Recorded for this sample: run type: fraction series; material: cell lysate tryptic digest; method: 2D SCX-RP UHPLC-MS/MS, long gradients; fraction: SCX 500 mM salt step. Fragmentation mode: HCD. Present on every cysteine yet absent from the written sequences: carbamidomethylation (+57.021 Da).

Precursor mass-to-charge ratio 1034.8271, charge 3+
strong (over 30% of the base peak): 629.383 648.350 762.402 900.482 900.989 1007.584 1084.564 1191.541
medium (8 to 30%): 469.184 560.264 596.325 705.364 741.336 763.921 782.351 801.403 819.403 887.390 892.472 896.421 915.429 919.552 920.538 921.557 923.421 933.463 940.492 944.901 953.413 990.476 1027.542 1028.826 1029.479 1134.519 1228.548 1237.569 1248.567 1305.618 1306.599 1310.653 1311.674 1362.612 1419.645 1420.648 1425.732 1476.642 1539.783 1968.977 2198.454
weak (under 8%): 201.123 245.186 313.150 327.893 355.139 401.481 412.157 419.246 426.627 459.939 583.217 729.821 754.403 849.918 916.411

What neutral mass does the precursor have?
3101.459 Da, calculated as (m/z − 1.00728) × 3.

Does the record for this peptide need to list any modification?
Negative.

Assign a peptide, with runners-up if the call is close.
RLSSGFGGGGGGGSGGGGGGSGGGGGGLGSSSHPLSSLL (high, 99%)

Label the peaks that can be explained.
201.123 int LS | 245.186 y2 | 419.246 y4 | 629.383 y6 | 648.350 b6 | 705.364 b7 | 729.821 b20-H2O^2 | 762.402 b8 | 782.351 b21^2 | 801.403 b9-H2O | 819.403 b9 | 887.390 b25-H2O^2 | 915.429 b11-H2O | 916.411 b11-NH3 | 933.463 b11 | 940.492 y9 | 944.901 b27-NH3^2 | 953.413 b27^2 | 990.476 b12 | 1027.542 y10 | 1028.826 precursor-H2O^3 | 1029.479 b13-H2O | 1084.564 y11 | 1134.519 b14 | 1191.541 b15 | 1228.548 b33-H2O^2 | 1248.567 b16 | 1305.618 b17 | 1311.674 y14 | 1362.612 b18 | 1419.645 b19 | 1420.648 b37-H2O^2 | 1425.732 y16 | 1476.642 b20 | 1539.783 y18

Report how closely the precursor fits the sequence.
With a calculated m/z of 1034.8243, the error comes to +2.7 ppm.